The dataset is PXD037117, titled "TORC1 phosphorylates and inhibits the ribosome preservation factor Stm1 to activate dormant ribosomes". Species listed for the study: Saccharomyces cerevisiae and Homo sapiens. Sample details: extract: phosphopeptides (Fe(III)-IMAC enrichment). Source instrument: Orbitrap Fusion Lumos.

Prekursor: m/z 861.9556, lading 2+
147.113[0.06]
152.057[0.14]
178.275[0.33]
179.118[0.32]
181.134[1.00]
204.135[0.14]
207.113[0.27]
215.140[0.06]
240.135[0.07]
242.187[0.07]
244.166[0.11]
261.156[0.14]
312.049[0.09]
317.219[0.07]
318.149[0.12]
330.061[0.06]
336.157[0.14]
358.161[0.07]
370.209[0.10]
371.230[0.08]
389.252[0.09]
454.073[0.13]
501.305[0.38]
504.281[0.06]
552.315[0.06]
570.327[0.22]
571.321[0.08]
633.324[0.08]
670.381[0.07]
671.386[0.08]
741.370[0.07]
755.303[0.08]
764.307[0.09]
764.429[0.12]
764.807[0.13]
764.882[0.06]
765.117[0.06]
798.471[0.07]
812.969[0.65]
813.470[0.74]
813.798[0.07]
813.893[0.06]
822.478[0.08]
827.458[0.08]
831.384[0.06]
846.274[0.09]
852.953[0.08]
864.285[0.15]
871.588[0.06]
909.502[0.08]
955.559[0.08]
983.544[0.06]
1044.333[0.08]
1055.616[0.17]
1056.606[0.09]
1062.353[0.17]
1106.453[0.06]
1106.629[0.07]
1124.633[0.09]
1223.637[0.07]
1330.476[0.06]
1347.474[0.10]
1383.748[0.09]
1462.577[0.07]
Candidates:
- IKEEAVKEKS[Phospho]PSLGK (almost certain, 98%)
Mods: phosphorylation on S10
Precursor mass error: +0.1 ppm
Explained intensity: 40%
Bond coverage: 10 of 14
Neutral mass: 1721.897 Da
Order not fixed by the main ion series: I1-K2, A5-V6, E8-K9, P11-S12
Annotation: 147.113 y1, 204.135 y2, 242.187 b2, 317.219 y3, 371.230 b3, 501.305 y5, 570.327 y6-H3PO4, 571.321 y6-H3PO4 13C, 670.381 b6, 741.370 y13 2+, 798.471 b7, 812.969 p-H3PO4 2+, 813.470 p-H3PO4 2+ 13C, 827.458 y8-H3PO4, 852.953 p-H2O 2+, 909.502 b8-H2O, 955.559 y9-H3PO4, 1055.616 b9, 1056.606 b9 13C, 1124.633 b10-H3PO4, 1223.637 y11, 1383.748 y13-H3PO4